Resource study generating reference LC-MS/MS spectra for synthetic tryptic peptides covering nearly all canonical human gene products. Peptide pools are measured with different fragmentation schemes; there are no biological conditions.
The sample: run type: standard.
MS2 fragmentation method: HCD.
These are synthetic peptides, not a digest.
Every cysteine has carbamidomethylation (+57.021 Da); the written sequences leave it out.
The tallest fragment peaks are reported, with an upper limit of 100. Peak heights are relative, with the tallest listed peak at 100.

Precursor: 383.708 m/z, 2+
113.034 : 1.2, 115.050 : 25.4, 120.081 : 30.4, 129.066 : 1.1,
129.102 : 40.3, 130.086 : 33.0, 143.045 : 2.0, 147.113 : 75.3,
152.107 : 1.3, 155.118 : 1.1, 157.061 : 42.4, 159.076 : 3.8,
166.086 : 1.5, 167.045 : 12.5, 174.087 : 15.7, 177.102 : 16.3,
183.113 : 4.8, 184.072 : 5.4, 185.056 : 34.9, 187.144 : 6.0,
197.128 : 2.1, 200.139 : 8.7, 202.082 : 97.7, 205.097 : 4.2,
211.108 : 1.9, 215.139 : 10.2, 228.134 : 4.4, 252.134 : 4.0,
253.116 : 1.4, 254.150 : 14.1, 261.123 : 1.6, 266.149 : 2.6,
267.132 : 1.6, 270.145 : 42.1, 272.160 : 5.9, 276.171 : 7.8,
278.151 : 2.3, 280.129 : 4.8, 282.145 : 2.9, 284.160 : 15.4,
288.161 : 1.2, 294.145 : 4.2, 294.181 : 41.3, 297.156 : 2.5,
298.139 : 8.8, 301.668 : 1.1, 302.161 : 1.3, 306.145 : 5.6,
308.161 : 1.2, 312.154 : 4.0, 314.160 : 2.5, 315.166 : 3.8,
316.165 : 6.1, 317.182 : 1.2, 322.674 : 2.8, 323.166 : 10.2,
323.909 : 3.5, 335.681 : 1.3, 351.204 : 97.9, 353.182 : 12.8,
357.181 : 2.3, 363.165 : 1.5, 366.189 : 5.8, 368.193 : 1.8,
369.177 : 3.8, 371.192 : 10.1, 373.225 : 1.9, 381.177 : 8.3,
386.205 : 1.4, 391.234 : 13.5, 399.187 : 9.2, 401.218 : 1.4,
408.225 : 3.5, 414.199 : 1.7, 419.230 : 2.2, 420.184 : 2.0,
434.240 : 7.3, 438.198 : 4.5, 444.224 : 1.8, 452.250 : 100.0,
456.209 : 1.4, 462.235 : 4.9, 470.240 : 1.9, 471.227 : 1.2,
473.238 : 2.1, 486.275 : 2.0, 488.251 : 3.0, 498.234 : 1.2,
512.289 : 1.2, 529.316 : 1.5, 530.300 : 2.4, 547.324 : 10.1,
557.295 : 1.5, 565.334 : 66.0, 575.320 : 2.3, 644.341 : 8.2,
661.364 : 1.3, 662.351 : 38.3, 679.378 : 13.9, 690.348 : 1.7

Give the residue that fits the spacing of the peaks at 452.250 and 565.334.
The spacing of 113.084 matches leucine or isoleucine (L/I), whose residue mass is 113.084.

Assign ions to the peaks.
ion	m/z
y1	147.113
y2	294.181
y3	351.204
y4	452.250
y5	565.334
y6	679.378
b2	202.082
b3	315.166
b5	473.238
y1-H2O	129.102
y1-NH3	130.086
y2-H2O	276.171
y4-H2O	434.240
y5-H2O	547.324
y6-H2O	661.364
y6-NH3	662.351
b2-H2O	184.072
b2-NH3	185.056
b3-H2O	297.156
b3-NH3	298.139
b4-NH3	399.187
b5-NH3	456.209
a2	174.087
int. TG	159.076
int. GF-CO	177.102
int. LT-CO	187.144
int. LT-H2O	197.128
int. NL-CO	200.139
int. GF	205.097
int. LT	215.139
int. NL	228.134
int. LTG-H2O	254.150
int. LTG	272.160
int. TGF	306.145
int. NLTG	386.205
int. LTGF	419.230
imm(F)	120.081

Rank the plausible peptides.
SNLTGFK (99%)